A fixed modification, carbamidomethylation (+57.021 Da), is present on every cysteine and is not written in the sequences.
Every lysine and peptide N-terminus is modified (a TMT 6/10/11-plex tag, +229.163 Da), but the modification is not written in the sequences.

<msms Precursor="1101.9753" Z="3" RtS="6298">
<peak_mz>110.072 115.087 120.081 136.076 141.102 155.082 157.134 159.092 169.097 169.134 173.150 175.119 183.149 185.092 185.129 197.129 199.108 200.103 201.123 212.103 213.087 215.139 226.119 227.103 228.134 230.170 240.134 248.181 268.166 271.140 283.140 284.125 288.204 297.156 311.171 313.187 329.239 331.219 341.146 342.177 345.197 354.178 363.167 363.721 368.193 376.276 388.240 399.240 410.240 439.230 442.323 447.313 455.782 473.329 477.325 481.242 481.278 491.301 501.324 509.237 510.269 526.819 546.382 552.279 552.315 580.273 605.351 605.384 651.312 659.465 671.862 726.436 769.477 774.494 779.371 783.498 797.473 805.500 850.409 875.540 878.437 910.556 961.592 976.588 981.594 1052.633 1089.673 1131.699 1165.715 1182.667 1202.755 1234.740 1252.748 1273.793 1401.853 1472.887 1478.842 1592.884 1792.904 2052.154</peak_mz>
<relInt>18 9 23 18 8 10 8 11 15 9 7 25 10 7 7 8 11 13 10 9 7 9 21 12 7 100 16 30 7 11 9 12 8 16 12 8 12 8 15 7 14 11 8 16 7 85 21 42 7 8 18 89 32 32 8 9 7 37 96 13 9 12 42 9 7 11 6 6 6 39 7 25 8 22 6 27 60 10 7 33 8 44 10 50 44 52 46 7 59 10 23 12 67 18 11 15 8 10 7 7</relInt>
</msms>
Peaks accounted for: y1 +K = 376.276 | y2 +A = 447.313 | y3 +V = 546.382 | y4 +L = 659.465 | y5 +D = 774.494 | y6 +T = 875.540 | y7 +T = 976.588 | y8 +L = 1089.673 | y9 +I = 1202.755 | y10 +A = 1273.793 | y11 +Q = 1401.853 | y12 +A = 1472.887 | y19 = 2052.154 | b1 +T = 331.219 | b2 +G = 388.240 | b3 +I = 501.324 | b5 +PQ = 726.436 | b6 +A = 797.473 | b7 +I = 910.556 | b8 +A = 981.594 | b9 +A = 1052.633 | b10 +L = 1165.715 | b11 +S = 1252.748 | b13 +PE = 1478.842 | b15 +GG = 1592.884 | b11-H2O = 1234.740 | a3 = 473.329 | a6 = 769.477 | PA-CO internal = 141.102 | GP internal = 155.082 | AI-CO internal = 157.134 | PA internal = 169.097 | SP internal = 185.092 | AI internal = 185.129 | LT-H2O internal = 197.129 | PE-CO internal = 199.108 | QA internal = 200.103 | LS internal = 201.123 | GGP internal = 212.103 | LT internal = 215.139 | PQ internal = 226.119 | PE internal = 227.103 | PAA internal = 240.134 | GIP internal = 268.166 | AAQ internal = 271.140 | GGPA internal = 283.140 | PEG internal = 284.125 | PQA internal = 297.156 | PAAA internal = 311.171 | QAI internal = 313.187 | PEGG internal = 341.146 | AAAQ internal = 342.177 | IPQA internal = 410.240 | PAAAQ internal = 439.230 | PQAIA internal = 481.278 | PEGGPA internal = 509.237 | PAAAQA internal = 510.269 | PQAIAA internal = 552.315 | cleaved tag = 230.170
Sequences that fit:
1) TGIPQAIAALSPEGGPAAAQAILTTDLVAK 0.99
Modified residues: only the fixed ones
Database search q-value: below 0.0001

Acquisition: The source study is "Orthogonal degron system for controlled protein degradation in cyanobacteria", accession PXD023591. Source organism: Synechococcus elongatus PCC 7942 = FACHB-805. Protease: trypsin.